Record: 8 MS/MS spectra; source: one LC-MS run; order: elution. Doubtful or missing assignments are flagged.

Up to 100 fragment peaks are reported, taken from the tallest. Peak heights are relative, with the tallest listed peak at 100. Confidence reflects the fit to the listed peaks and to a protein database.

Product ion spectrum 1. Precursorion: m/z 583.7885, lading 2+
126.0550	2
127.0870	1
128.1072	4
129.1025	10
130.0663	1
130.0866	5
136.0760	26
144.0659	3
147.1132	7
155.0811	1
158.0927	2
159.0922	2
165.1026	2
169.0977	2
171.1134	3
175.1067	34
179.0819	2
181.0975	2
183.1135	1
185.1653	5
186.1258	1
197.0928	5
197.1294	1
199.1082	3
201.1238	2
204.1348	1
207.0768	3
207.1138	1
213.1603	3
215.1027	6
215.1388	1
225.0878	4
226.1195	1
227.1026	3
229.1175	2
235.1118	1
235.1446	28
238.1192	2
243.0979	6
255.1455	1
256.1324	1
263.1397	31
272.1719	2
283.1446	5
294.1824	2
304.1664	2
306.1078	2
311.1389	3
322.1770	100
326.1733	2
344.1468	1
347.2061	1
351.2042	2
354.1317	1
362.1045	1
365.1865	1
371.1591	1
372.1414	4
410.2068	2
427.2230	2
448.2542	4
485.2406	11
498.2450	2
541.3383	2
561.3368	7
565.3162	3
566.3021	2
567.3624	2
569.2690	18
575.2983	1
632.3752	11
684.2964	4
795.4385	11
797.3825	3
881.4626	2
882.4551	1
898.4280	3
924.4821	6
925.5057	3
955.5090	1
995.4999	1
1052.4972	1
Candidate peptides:
- (+42.01)-EAEYALTTAR (85%)
Stretches of unproven order: E1-A2, T8-R10
Marked peaks:
- 136.08: imm(Y)
- 144.07: a1
- 158.09: y1-NH3
- 215.10: a2
- 225.09: b2-H2O
- 243.10: b2
- 344.15: a3
- 347.21: y3
- 354.13: b3-H2O
- 372.14: b3
- 448.25: y4
- 561.34: y5
- 632.38: y6
- 795.44: y7
- 924.48: y8

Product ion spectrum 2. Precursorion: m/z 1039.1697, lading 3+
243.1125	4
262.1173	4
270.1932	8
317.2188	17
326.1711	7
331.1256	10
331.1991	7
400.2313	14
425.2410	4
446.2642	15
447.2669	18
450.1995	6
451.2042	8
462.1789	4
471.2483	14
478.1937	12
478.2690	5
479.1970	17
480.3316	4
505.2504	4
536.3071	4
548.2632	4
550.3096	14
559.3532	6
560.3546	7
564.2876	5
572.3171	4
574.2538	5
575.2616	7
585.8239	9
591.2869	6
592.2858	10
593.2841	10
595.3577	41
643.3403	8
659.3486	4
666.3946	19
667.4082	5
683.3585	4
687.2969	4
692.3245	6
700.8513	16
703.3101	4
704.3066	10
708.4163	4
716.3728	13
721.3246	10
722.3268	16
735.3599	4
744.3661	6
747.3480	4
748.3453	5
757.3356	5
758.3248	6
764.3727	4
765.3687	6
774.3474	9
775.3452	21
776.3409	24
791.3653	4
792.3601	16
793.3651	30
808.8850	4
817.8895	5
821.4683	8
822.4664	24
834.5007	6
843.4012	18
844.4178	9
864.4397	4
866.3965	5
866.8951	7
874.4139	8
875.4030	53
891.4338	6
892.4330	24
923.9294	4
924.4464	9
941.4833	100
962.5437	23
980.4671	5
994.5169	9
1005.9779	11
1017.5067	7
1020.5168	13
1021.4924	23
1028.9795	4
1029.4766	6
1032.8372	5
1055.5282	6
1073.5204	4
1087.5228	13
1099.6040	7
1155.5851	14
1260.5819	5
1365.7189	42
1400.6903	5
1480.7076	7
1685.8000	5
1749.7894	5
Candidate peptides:
- RLPIDAPAQHADDSM(+15.99)DPLDVPQGSTAPQR as its M+1 isotope (99%)
Stretches of unproven order: R1-L2, P3-I4, P7-Q9, D19-V20, P21-Q22, T25-A26, P27-R29
Marked peaks:
- 270.19: b2
- 326.17: internal-PID
- 400.23: y3
- 425.24: internal-PLDV
- 471.25: y9++
- 480.33: b4
- 505.25: internal-PAQHA
- 550.31: b10++
- 572.32: y5
- 585.82: b11++
- 595.36: b5
- 643.34: b12++
- 659.35: y6
- 666.39: b6
- 683.36: y13++
- 700.85: b13++
- 716.37: y7
- 735.36: b14-H2O++
- 744.37: b14++
- 808.89: b15-H2O++
- 817.89: b15++
- 866.40: b16-H2O++
- 866.90: b16-NH3++
- 875.40: b16++
- 923.93: b17++
- 924.45: y9-NH3
- 941.48: y9
- 962.54: b9
- 980.47: b18++
- 1017.51: p-CH4SO+++
- 1028.98: b19-H2O++
- 1029.48: b19-NH3++
- 1032.84: p-H2O+++
- 1087.52: b20++
- 1099.60: b10
- 1155.59: y11
- 1260.58: y24++
- 1365.72: y13
- 1400.69: b13
- 1685.80: b16-CH4SO
- 1749.79: b16

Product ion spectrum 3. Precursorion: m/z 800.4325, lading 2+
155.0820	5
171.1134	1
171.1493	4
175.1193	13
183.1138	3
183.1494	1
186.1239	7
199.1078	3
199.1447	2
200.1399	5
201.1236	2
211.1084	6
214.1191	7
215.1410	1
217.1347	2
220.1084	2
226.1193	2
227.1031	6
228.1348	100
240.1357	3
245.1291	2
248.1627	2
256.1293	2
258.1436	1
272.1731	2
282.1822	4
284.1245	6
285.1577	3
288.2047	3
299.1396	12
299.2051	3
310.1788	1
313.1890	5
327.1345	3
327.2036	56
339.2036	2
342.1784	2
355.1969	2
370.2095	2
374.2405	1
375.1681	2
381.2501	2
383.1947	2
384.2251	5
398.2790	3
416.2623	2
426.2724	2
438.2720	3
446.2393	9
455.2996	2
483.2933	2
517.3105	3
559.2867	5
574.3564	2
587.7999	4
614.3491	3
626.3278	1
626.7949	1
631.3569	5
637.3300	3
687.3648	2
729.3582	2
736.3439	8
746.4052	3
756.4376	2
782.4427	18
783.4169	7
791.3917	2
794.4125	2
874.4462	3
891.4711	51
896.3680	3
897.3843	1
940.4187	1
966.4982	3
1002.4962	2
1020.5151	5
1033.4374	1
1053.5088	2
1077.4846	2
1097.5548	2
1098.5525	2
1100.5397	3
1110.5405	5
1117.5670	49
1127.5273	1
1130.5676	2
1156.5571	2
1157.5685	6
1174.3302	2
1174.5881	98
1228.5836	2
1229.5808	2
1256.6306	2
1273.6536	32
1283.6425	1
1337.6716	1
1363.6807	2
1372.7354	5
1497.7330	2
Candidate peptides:
- INVVGPEPYNTQIR (99%)
Stretches of unproven order: I1-N2
Marked peaks:
- 155.08: internal-GP
- 171.15: internal-VV-CO
- 175.12: y1
- 186.12: internal-NV-CO
- 199.11: internal-PE-CO
- 199.14: internal-VV
- 200.14: a2
- 211.11: b2-NH3
- 214.12: internal-NV
- 227.10: internal-PE
- 228.13: b2
- 284.12: internal-GPE
- 288.20: y2
- 299.21: a3
- 310.18: b3-NH3
- 313.19: internal-NVV
- 327.20: b3
- 370.21: internal-NVVG
- 375.17: internal-PYN
- 383.19: internal-VGPE
- 398.28: a4
- 416.26: y3
- 426.27: b4
- 446.24: y7++
- 455.30: a5
- 483.29: b5
- 517.31: y4
- 559.29: y9++
- 587.80: y10++
- 631.36: y5
- 637.33: y11++
- 794.41: y6
- 874.45: y7-NH3
- 891.47: y7
- 1002.50: y8-H2O
- 1020.52: y8
- 1100.54: y9-NH3
- 1117.57: y9
- 1157.57: y10-NH3
- 1174.59: y10
- 1256.63: y11-NH3
- 1273.65: y11
- 1372.74: y12

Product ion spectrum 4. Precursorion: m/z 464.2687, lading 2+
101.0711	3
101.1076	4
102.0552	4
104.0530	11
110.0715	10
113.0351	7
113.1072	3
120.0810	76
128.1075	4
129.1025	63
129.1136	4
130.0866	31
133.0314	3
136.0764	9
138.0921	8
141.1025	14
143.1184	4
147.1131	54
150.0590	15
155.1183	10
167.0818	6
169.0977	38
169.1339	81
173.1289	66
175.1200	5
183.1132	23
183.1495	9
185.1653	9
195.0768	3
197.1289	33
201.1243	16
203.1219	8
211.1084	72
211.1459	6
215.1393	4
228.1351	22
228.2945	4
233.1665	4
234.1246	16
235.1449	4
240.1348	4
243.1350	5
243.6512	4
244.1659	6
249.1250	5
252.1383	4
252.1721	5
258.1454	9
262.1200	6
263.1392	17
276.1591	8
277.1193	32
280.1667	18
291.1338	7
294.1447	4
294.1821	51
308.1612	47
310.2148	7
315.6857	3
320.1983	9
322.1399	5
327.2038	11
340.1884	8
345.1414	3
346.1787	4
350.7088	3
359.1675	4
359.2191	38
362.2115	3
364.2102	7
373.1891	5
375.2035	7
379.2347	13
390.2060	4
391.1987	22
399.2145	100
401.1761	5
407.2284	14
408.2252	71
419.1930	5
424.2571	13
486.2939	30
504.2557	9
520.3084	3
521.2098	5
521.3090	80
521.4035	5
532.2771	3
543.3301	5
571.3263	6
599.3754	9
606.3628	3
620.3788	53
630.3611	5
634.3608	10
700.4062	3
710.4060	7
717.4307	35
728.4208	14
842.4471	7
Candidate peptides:
- LN(-17.03)PVINFK (75%)
Marked peaks:
- 101.11: imm(K)
- 120.08: imm(F)
- 129.10: y1-H2O
- 130.09: y1-NH3
- 147.11: y1
- 167.08: internal-N(-17.03)P-CO
- 169.13: internal-PV-CO
- 183.11: a2
- 195.08: internal-N(-17.03)P
- 197.13: internal-PV
- 211.11: b2
- 228.14: internal-IN
- 234.12: internal-NF-CO
- 262.12: internal-NF
- 280.17: a3
- 291.13: b3-NH3
- 294.14: internal-N(-17.03)PV
- 294.18: y2
- 308.16: b3
- 310.21: internal-PVI
- 327.20: internal-VIN
- 350.71: y6-NH3++
- 359.22: y6++
- 375.20: internal-INF
- 379.23: a4
- 390.21: b4-NH3
- 391.20: y3-NH3
- 399.21: y7-NH3++
- 407.23: b4
- 408.23: y3
- 424.26: internal-PVIN
- 521.31: y4
- 571.33: internal-PVINF
- 606.36: a6
- 620.38: y5
- 634.36: b6
- 700.41: y6-NH3
- 717.43: y6

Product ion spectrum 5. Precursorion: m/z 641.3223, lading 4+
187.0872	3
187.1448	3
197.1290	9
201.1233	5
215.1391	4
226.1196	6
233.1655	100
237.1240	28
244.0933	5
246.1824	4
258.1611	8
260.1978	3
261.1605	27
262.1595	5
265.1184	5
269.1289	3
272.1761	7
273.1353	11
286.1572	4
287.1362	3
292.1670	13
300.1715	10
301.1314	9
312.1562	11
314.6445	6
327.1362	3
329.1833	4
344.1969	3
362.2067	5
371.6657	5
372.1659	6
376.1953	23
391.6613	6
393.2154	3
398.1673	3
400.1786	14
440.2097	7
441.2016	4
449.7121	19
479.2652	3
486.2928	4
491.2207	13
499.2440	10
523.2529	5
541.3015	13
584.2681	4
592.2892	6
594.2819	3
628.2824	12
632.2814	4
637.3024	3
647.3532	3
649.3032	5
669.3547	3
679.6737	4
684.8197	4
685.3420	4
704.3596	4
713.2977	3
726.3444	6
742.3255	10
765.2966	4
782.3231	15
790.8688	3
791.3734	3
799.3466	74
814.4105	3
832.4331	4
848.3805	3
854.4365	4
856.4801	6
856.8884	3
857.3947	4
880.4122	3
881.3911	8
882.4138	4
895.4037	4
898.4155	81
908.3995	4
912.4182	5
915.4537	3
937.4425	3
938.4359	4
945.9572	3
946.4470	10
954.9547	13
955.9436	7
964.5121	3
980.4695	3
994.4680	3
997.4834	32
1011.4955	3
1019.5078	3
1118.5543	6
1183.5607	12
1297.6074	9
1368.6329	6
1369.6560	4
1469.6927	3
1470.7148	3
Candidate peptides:
- FLTYKPVDQTANWVVGNHDNSR as its M+1 isotope (99%)
Stretches of unproven order: F1-L2, P6-V7, N20-R22
Marked peaks:
- 187.14: internal-LT-CO
- 197.13: internal-PV
- 215.14: internal-LT
- 233.17: a2
- 237.12: internal-TY-CO
- 244.09: internal-DQ
- 258.16: internal-WV-CO
- 261.16: b2
- 265.12: internal-TY
- 273.14: internal-NW-CO
- 286.16: internal-WV
- 287.14: internal-TAN
- 292.17: internal-YK
- 301.13: internal-NW
- 312.16: internal-PVD
- 314.64: y5++
- 344.20: b3-H2O
- 362.21: b3
- 371.67: y6++
- 372.17: internal-ANW
- 376.20: y3
- 391.66: y7-NH3++
- 393.22: internal-TYK
- 400.18: y7++
- 441.20: y8-NH3++
- 449.71: y8++
- 491.22: y4
- 499.24: y9++
- 592.29: y10++
- 628.28: y5
- 649.30: y11++
- 679.67: y18+++
- 684.82: y12++
- 726.34: y13-H2O++
- 742.33: y6
- 782.32: y7-NH3
- 790.87: y14-NH3++
- 791.37: y14-NH3++ isotope
- 799.35: y7
- 832.43: b14++
- 848.38: y15-NH3++
- 856.89: y15++
- 857.39: y15++ isotope
- 880.41: y8-H2O
- 881.39: y8-NH3
- 898.42: y8
- 945.96: y17-H2O++
- 946.45: y17-NH3++
- 954.95: y17++
- 964.51: b8
- 980.47: y9-NH3
- 997.48: y9
- 1183.56: y10
- 1297.61: y11
- 1368.63: y12
- 1469.69: y13

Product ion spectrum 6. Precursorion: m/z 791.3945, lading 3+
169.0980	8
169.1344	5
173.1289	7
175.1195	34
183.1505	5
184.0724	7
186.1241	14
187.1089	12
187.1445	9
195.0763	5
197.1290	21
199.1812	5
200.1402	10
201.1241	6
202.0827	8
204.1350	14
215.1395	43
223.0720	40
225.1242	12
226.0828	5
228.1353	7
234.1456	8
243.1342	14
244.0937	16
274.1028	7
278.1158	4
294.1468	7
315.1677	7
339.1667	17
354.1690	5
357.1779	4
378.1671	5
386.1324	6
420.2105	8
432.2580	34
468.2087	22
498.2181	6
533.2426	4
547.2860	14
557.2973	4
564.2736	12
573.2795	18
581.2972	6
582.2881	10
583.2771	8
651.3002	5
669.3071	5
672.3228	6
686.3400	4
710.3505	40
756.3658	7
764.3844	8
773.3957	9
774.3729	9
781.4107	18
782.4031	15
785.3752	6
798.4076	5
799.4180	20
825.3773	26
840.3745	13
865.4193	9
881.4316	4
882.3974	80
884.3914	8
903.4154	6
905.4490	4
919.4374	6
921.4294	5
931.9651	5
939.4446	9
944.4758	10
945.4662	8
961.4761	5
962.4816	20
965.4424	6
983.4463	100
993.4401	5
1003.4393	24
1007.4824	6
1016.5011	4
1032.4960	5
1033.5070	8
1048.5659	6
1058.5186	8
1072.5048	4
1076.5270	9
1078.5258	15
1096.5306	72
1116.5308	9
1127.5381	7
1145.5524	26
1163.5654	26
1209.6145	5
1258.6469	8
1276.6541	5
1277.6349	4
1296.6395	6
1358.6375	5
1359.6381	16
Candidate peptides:
- ELEEK(+57.02)LYNSILTGDYDSAVR (65%)
- ELEE(+57.02)KLYNSILTGDYDSAVR (5%)
The site of the modification is ambiguous.
Marked peaks, assuming the first:
- 173.13: internal-SI-CO
- 175.12: y1
- 184.07: internal-NS-H2O
- 201.12: internal-SI
- 202.08: internal-NS
- 215.14: a2
- 225.12: b2-H2O
- 243.13: b2
- 274.10: internal-TGD
- 278.12: internal-YN
- 315.17: internal-EK(+57.02)
- 354.17: b3-H2O
- 432.26: y4
- 547.29: y5
- 557.30: internal-LEEK(+57.02)
- 573.28: b9-H2O++
- 582.29: b9++
- 669.31: b5-NH3
- 686.34: b5
- 710.35: y6
- 781.41: b6-H2O
- 782.40: b6-NH3
- 799.42: b6
- 825.38: y7
- 882.40: y8
- 944.48: b7-H2O
- 945.47: b7-NH3
- 962.48: b7
- 965.44: y9-H2O
- 983.45: y9
- 1058.52: b8-H2O
- 1076.53: b8
- 1078.53: y10-H2O
- 1096.53: y10
- 1145.55: b9-H2O
- 1163.57: b9
- 1209.61: y11
- 1258.65: b10-H2O
- 1276.65: b10
- 1296.64: y12

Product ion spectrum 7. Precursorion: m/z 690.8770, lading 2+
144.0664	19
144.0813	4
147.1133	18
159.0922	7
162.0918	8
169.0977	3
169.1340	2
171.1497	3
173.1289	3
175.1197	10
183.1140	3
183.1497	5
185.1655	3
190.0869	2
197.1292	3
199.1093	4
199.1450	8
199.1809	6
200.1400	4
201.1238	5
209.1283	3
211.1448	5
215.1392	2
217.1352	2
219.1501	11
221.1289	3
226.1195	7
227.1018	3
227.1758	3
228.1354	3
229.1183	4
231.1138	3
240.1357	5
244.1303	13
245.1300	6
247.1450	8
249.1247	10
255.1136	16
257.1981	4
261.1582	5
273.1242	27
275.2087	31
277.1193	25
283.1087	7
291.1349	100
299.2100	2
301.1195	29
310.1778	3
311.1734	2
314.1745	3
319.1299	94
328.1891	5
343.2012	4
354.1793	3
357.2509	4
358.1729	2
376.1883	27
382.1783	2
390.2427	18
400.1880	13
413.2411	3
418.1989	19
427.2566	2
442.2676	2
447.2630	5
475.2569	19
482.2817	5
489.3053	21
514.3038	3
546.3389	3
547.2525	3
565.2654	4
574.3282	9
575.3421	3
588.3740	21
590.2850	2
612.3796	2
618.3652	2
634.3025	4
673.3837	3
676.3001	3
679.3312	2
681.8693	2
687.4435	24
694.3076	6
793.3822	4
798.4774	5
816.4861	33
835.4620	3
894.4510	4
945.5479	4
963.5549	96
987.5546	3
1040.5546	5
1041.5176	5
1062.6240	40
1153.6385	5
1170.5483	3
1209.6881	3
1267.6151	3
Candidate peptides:
- (+42.01)-EFVFEVVVDKK (85%)
Stretches of unproven order: V8-D9
Marked peaks:
- 144.07: a1
- 147.11: y1
- 171.15: internal-VV-CO
- 199.15: internal-VV
- 201.12: internal-EV-CO
- 219.15: internal-FV-CO
- 229.12: internal-EV
- 244.13: internal-DK
- 247.15: internal-FV
- 249.12: internal-FE-CO
- 257.20: y2-H2O
- 275.21: y2
- 277.12: internal-FE
- 291.13: a2
- 301.12: b2-H2O
- 310.18: internal-EVV-H2O
- 314.17: internal-VVD
- 319.13: b2
- 328.19: internal-EVV
- 343.20: internal-VDK
- 376.19: internal-VFE
- 400.19: b3-H2O
- 413.24: internal-VVVD
- 418.20: b3
- 427.26: internal-EVVV
- 442.27: internal-VVDK
- 475.26: internal-VFEV
- 482.28: y8++
- 489.31: y4
- 547.25: b4-H2O
- 565.27: b4
- 588.37: y5
- 676.30: b5-H2O
- 681.87: p-H2O++
- 687.44: y6
- 694.31: b5
- 793.38: b6
- 798.48: y7-H2O
- 816.49: y7
- 945.55: y8-H2O
- 963.55: y8
- 1062.62: y9
- 1209.69: y10

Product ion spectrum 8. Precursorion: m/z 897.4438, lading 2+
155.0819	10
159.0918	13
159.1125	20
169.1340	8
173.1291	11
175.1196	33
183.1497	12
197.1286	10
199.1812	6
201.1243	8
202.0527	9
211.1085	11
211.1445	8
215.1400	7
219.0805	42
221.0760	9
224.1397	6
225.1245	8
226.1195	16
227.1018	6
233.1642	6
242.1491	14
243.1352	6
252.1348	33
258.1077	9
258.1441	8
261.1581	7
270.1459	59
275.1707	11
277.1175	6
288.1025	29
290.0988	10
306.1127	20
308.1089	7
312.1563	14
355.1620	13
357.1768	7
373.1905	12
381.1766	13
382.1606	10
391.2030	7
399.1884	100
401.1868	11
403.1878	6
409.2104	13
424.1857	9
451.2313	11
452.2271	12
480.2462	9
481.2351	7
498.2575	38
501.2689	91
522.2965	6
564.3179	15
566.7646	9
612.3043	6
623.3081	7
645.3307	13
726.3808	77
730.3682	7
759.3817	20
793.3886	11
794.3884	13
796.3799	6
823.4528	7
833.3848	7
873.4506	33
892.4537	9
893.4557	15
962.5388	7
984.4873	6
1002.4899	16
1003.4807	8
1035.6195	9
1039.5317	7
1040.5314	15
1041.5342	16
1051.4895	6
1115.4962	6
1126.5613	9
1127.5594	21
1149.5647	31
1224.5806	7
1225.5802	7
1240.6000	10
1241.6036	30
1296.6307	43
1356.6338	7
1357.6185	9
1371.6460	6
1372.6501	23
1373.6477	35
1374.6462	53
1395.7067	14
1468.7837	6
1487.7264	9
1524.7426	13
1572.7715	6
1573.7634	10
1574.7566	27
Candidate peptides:
- (+42.01)-VQEVFFEFPQPEQK (80%)
Marked peaks:
- 226.12: internal-PQ
- 227.10: internal-PE
- 242.15: a2
- 252.13: b2-H2O
- 258.11: internal-QE
- 258.14: y2-NH3
- 270.15: b2
- 275.17: y2
- 277.12: internal-FE
- 355.16: internal-QPE
- 357.18: internal-QEV
- 373.19: internal-FPQ
- 381.18: b3-H2O
- 382.16: b3-NH3
- 399.19: b3
- 424.19: internal-FFE
- 480.25: b4-H2O
- 481.24: b4-NH3
- 498.26: b4
- 501.27: y4
- 612.30: y5-NH3
- 645.33: b5
- 726.38: y6
- 873.45: y7
- 984.49: y8-H2O
- 1002.49: y8
- 1051.49: b8-NH3
- 1149.56: y9
- 1296.63: y10
- 1372.65: b11-H2O
- 1373.65: b11-NH3
- 1374.65: b11-NH3 isotope
- 1395.71: y11
- 1524.74: y12

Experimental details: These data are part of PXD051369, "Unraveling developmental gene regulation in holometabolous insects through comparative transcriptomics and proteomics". The sample derives from Bombyx mori. Recorded for this sample: material: whole animal; time: pupa, day 3 post-pupation; stage: pupa. Digested with trypsin. Which instrument and fragmentation? Orbitrap Exploris 480 and HCD.